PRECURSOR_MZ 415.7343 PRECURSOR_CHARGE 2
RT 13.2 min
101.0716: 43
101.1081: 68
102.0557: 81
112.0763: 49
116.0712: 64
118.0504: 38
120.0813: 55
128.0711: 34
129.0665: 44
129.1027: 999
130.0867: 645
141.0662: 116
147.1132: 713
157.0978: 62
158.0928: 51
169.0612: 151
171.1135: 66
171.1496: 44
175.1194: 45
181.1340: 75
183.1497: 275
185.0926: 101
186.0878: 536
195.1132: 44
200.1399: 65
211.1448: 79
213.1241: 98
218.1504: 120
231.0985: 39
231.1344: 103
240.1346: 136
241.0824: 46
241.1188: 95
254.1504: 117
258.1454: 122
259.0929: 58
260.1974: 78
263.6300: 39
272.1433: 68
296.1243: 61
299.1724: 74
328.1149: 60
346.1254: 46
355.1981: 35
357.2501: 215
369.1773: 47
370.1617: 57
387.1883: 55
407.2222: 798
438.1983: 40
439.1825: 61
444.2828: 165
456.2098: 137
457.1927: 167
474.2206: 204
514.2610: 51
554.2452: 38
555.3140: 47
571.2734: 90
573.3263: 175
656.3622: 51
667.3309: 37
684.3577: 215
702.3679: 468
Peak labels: 101.11 a1, 102.06 immonium E, 129.10 y1-18, 130.09 y1-17, 147.11 y1, 157.10 SP-28 internal, 183.15 PI-28 internal, 185.09 SP internal, 211.14 PI internal, 231.10 EE-28 internal, 240.13 b2-18, 241.08 EE-18 internal, 241.12 b2-17, 258.15 b2, 259.09 EE internal, 260.20 y2, 328.11 EES-18 internal, 346.13 EES internal, 357.25 y3, 369.18 b3-18, 370.16 b3-17, 387.19 b3, 407.22 parent-17^2+, 444.28 y4, 456.21 b4-18, 457.19 b4-17, 474.22 b4, 554.25 b5-17, 555.31 y5-18, 571.27 b5, 573.33 y5, 656.36 a6, 667.33 b6-17, 684.36 b6, 702.37 y6
Candidate sequences:
1. KEESPIK (confident, 99%)
Modified residues: none; Formula: C36H63N9O13; Calculated mass: 829.4545 Da; Bond coverage: 6 of 6; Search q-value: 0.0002; Protein: Protein disulfide-isomerase (pdi, A0A1S0S010)

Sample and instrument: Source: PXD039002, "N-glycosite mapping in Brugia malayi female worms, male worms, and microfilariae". Sample origin: Brugia malayi. Conditions of this sample: material: whole worms; time: adult male; treatment: PNGase F deglycosylation in 18O water; extract: total tryptic peptides (no enrichment). Digestion protease: trypsin. Measured on Q Exactive.